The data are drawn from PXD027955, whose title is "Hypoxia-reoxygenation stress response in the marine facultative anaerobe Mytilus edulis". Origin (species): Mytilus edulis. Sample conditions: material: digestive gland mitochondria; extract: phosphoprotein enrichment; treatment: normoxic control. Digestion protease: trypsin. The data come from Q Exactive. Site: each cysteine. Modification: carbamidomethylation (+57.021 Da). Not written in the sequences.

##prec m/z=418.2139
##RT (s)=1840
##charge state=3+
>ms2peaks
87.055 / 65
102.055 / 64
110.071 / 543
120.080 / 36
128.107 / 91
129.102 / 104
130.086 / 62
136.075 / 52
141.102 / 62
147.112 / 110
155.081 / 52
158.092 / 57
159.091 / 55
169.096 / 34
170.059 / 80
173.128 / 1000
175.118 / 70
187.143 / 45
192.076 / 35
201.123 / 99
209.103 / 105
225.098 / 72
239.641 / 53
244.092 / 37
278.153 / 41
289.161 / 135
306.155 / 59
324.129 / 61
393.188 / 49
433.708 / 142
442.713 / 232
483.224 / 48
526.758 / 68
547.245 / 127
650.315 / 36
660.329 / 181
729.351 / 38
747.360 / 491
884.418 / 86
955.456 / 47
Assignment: SIPAHSLEEGGR, very strong
Molecular formula: C52H85N17O19
Calculated monoisotopic mass: 1251.6208 Da
Precursor mass error: -0.7 ppm
Intensity explained: 79%
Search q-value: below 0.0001
From protein: Uncharacterized protein (MEDL_12583, A0A8S3QXK3)
Position in protein: 256-267
Protein's organism: Mytilus edulis
Precursor neutral mass: 1251.620 Da
Ions assigned: 173.128 (a2), 110.071 (imm(H)), 747.360 (y7), 442.713 (y8^2), 660.329 (y6), 433.708 (y8-H2O^2), 289.161 (y3), 547.245 (y5), 209.103 (internal AH), 201.123 (b2), 884.418 (y8), 225.098 (internal HS), 175.118 (y1), 526.758 (y10^2), 102.055 (imm(E)), 141.102 (internal PA-CO), 306.155 (internal PAH), 158.092 (y1-NH3), 393.188 (internal PAHS), 955.456 (y9), 729.351 (y7-H2O), 244.092 (internal EGG), 169.096 (internal PA)